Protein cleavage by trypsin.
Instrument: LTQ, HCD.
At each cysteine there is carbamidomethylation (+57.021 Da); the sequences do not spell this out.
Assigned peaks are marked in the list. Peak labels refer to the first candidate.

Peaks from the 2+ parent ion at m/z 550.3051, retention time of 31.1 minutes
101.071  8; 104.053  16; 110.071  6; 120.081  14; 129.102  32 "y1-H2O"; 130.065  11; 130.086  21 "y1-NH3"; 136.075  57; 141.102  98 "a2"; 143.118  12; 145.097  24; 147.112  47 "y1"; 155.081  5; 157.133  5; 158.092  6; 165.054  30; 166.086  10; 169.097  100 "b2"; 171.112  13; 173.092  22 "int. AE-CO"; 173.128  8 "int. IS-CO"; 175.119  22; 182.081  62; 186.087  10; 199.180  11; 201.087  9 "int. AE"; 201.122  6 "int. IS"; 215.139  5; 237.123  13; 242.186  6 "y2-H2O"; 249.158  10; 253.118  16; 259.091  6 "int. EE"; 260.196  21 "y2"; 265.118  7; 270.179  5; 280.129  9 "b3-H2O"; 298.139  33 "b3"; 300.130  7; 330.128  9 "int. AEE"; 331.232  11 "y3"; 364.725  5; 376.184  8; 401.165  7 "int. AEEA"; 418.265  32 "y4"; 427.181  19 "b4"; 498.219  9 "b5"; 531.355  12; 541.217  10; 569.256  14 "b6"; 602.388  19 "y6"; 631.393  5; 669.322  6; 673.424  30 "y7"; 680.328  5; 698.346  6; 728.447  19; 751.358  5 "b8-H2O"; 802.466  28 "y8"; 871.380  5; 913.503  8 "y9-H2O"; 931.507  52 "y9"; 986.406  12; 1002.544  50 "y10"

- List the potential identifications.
  PAEEAAISALK
Confidence in the match: firm, 99%

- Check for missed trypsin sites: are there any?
  No missed cleavages.

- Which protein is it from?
  Probable elongation factor 1-gamma 2 (At1g57720, Q9FVT2), residues 125 to 135 (shared; other genes: 3).